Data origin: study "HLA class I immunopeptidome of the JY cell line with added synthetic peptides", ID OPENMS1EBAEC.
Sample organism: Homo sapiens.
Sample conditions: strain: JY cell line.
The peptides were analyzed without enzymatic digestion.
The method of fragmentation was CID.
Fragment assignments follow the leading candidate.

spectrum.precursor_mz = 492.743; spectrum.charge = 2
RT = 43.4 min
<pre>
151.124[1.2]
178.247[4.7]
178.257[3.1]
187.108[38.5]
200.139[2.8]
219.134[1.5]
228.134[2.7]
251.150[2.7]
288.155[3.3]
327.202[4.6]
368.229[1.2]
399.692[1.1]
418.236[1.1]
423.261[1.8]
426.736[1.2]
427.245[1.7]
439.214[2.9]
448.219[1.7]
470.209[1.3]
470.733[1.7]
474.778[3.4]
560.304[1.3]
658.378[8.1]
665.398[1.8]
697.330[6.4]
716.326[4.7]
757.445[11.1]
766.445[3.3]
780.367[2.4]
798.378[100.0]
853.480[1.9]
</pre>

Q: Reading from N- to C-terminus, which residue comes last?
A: A, that is, alanine.

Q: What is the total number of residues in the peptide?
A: Residues: 9.

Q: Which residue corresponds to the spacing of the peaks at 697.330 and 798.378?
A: The gap comes to 101.048. The residue that fits is threonine (T), residue mass 101.048.

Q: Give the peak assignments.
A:
187.108: y2
288.155: y3
251.150: b2
697.330: b6
798.378: b7
399.692: b7++
448.219: b8++
716.326: y7-H2O
780.367: b7-H2O
439.214: b8-H2O++

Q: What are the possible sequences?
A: HLPSDFTPA
Estimated confidence: secure, 99%
Other candidates: nothing close

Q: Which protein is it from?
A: Hemoglobin subunit alpha (HBA, P01966, Bos taurus), residues 113 to 121.

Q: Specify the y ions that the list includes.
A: y2 and y3.

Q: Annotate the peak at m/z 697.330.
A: That peak, m/z 697.330, is b6: the first 6 residues (HLPSDF), charge 1+.